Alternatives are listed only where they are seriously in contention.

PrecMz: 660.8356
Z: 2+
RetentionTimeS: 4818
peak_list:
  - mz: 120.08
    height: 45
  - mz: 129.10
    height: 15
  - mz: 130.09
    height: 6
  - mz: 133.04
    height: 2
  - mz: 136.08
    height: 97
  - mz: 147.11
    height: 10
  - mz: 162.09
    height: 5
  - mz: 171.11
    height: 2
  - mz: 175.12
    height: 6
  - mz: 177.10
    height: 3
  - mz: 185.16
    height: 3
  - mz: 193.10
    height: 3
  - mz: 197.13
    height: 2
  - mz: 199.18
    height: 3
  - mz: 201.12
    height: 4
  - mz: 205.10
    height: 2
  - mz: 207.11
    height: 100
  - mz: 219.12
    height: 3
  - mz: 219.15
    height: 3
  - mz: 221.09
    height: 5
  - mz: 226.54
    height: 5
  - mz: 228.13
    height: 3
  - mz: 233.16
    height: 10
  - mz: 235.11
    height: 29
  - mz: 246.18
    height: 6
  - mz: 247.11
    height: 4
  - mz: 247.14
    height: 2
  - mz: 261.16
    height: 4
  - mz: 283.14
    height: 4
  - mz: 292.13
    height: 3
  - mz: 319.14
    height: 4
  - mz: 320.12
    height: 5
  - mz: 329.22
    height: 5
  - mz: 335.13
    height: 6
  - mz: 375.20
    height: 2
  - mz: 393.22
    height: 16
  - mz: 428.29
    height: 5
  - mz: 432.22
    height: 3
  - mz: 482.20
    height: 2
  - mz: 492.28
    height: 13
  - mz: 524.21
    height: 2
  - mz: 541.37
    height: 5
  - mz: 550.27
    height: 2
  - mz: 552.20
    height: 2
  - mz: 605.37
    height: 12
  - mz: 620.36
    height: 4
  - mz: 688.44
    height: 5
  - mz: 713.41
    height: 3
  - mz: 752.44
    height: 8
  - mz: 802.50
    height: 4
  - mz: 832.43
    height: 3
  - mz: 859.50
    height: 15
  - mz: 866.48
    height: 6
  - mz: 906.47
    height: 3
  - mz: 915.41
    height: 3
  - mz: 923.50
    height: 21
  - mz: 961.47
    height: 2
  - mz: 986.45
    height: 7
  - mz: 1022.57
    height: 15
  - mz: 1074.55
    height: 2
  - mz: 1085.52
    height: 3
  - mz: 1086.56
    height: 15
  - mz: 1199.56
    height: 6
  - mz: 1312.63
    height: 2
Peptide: SFYGNFLVM[Oxidation]VK
Estimated probability: 0.99
Modified residues: oxidation on M9
Chemical formula: C63H93N13O16S
Monoisotopic mass: 1319.6584 Da
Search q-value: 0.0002
Protein: Probable glycine dehydrogenase (decarboxylating) subunit 2 (gcvPB, H9UCE6)
Location: 317-327
Taxon: Fervidobacterium pennivorans
Measured neutral mass: 1319.657 Da
Residues the ladder does not order: S1-F2
Peak assignments: 120.08 (imm(F)); 129.10 (y1-18); 130.09 (y1-17); 136.08 (imm(Y)); 147.11 (y1); 193.10 (internal-YG-28); 207.11 (a2); 219.12 (internal-VM[Oxidation]-28); 221.09 (internal-YG); 233.16 (internal-FL-28); 235.11 (b2); 246.18 (y2); 247.11 (internal-VM[Oxidation]); 261.16 (internal-FL); 319.14 (internal-GNF); 329.22 (y3-64); 335.13 (internal-YGN); 375.20 (internal-NFL); 393.22 (y3); 428.29 (y4-64); 432.22 (internal-GNFL); 482.20 (internal-FYGN); 492.28 (y4); 541.37 (y5-64); 552.20 (b5-17); 605.37 (y5); 688.44 (y6-64); 752.44 (y6); 859.50 (y8-64); 866.48 (y7); 906.47 (y8-17); 923.50 (y8); 1022.57 (y9-64); 1086.56 (y9)
Another precursor seems to contribute: YAGFDIINVANNHM[Oxidation]LDR [z=3] - 175.12 (y1); 292.13 (b3); 550.27 (y4); 915.41 (y7); 986.45 (y8); 1085.52 (y9); 1199.56 (y10); 1312.63 (y11)

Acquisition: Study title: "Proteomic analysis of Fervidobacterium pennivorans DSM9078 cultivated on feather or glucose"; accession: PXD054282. Taxon: Fervidobacterium pennivorans DSM 9078. Conditions of this sample: strain: DSM 9078; genome: CP003260. The digest was prepared with trypsin. For these measurements the instrument was Orbitrap Exploris 480.